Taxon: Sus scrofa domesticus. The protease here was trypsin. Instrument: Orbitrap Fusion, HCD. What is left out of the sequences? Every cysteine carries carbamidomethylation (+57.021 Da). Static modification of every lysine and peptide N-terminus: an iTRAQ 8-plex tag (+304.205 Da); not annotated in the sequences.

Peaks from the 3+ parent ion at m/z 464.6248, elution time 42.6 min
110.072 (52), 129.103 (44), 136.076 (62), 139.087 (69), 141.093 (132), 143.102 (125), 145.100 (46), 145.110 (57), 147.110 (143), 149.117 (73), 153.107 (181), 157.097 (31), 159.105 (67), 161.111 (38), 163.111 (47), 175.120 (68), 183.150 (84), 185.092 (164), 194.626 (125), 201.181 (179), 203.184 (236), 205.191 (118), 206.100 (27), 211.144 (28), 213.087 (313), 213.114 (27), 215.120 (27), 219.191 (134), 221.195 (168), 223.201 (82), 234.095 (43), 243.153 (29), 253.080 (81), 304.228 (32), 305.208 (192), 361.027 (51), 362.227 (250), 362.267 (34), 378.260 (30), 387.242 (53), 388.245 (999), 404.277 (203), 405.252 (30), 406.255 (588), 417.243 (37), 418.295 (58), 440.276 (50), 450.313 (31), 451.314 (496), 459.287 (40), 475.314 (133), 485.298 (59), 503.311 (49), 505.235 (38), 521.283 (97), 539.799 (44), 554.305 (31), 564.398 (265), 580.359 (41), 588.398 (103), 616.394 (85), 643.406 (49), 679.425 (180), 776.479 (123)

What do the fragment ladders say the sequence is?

Precursor m/z = 464.6248, charge = 3+, neutral mass = 1390.853 Da.

y series, read from the C-terminus, beginning at water plus a proton (19.018):
y1 451.314: +432.296 = K(+304.21)
y2 564.398: +113.084 = L/I
y3 679.425: +115.027 = D
y4 776.479: +97.054 = P
From: last y ion; to: whole peptide (MH+); difference: 615.38 = a gap, not read here

Start at 1.007 (a proton) and follow the b series from the N-terminus:
b1 406.255: +405.248 = T with the terminal +304.21
b2 503.311: +97.056 = P
b3 616.394: +113.083 = L/I

The matched peptide is TPIPDLK, calculated mass 1390.865 Da. Telling L from I takes more than these masses.

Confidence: 99%
Interpreted peaks:
  378.260 a1
  406.255 b1
  451.314 y1
  475.314 a2
  485.298 b2-H2O
  503.311 b2
  564.398 y2
  588.398 a3
  616.394 b3
  679.425 y3
  776.479 y4